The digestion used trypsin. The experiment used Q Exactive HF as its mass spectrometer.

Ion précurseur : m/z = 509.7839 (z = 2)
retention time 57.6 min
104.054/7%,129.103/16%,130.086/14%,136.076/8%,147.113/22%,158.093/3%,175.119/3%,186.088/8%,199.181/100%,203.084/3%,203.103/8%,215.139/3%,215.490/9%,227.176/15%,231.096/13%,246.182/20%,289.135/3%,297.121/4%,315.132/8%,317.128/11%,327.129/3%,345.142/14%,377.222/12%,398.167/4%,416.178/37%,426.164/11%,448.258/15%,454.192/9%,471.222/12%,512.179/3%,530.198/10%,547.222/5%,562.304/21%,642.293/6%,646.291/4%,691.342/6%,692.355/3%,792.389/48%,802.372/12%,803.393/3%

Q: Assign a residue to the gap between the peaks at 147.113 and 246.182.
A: Delta = 99.069; match: valine (V) (residue mass 99.068).

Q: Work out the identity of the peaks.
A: y1 147.113; y2 246.182; y3 377.222; y4 448.258; y5 562.304; y6 691.342; y7 792.389; b2 227.176; y1-H2O 129.103; y1-NH3 130.086; a2 199.181; internal NA-CO 158.093; internal NA 186.088; internal AM 203.084; internal TE-CO 203.103; internal LT 215.139; internal TE 231.096; internal ENA-H2O 297.121; internal ENA 315.132; internal NAM 317.128; internal TEN-H2O 327.129; internal TEN 345.142; internal TENA 416.178; imm. M 104.054

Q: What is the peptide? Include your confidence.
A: LLTENAMVK
Probability correct: 0.99